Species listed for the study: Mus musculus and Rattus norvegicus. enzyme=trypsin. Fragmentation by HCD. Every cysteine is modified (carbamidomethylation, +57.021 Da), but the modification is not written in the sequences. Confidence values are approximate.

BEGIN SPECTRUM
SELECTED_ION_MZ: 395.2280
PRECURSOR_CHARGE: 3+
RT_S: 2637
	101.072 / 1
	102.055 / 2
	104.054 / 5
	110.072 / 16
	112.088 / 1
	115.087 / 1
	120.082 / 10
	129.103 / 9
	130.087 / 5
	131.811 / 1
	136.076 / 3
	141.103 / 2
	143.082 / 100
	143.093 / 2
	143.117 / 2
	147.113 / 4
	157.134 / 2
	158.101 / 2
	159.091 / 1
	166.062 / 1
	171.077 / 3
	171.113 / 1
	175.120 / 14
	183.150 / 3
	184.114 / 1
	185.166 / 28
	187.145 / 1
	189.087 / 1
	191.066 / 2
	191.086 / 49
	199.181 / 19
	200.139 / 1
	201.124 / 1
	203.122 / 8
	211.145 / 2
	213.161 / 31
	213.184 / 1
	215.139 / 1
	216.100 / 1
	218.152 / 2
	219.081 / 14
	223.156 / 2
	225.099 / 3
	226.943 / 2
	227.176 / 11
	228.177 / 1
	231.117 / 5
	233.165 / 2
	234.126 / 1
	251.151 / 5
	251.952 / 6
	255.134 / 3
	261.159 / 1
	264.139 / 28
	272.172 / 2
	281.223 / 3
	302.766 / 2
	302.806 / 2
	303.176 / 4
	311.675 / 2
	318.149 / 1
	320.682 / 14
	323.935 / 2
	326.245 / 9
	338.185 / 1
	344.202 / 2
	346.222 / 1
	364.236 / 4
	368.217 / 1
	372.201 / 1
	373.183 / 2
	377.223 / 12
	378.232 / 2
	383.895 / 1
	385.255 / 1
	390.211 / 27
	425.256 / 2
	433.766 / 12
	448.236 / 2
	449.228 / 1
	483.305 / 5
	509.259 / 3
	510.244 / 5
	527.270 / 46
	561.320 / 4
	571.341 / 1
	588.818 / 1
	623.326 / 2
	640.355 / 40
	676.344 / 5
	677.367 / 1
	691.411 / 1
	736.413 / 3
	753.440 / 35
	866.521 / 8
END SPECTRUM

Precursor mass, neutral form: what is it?
Applying (m/z − 1.00728) × 3 yields 1182.662 Da.

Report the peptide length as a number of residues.
Its length is 10 residues.

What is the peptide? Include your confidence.
SMVLLLHSQR (very strong, 99%)

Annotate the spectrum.
175.120 (y1); 303.176 (y2); 390.211 (y3); 527.270 (y4); 264.139 (y4^2); 640.355 (y5); 320.682 (y5^2); 753.440 (y6); 377.223 (y6^2); 866.521 (y7); 433.766 (y7^2); 483.305 (y8^2); 219.081 (b2); 318.149 (b3); 372.201 (y3-H2O); 373.183 (y3-NH3); 509.259 (y4-H2O); 510.244 (y4-NH3); 255.134 (y4-H2O^2); 623.326 (y5-NH3); 311.675 (y5-H2O^2); 736.413 (y6-NH3); 368.217 (y6-H2O^2); 425.256 (y7-NH3^2); 191.086 (a2); 185.166 (internal VL-CO); 199.181 (internal LL-CO); 203.122 (internal MV-CO); 213.161 (internal VL); 216.100 (internal SQ); 223.156 (internal LH-CO); 225.099 (internal HS); 227.176 (internal LL); 231.117 (internal MV); 251.151 (internal LH); 326.245 (internal VLL); 338.185 (internal LHS); 344.202 (internal MVL); 364.236 (internal LLH); 101.072 (imm. Q); 104.054 (imm. M); 110.072 (imm. H); 112.088 (imm. R-NH3)

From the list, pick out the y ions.
y1, y2, y3, y4, y5, y6, y7 and y8.

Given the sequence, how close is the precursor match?
The theoretical value, m/z 395.2254, yields a relative error of +6.6 ppm.

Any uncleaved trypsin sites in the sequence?
Missed cleavages: none.

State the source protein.
Teneurin-3 (Tenm3, Q9WTS6, Mus musculus), residues 1884 to 1893 (not unique: other genes encoding it, 1).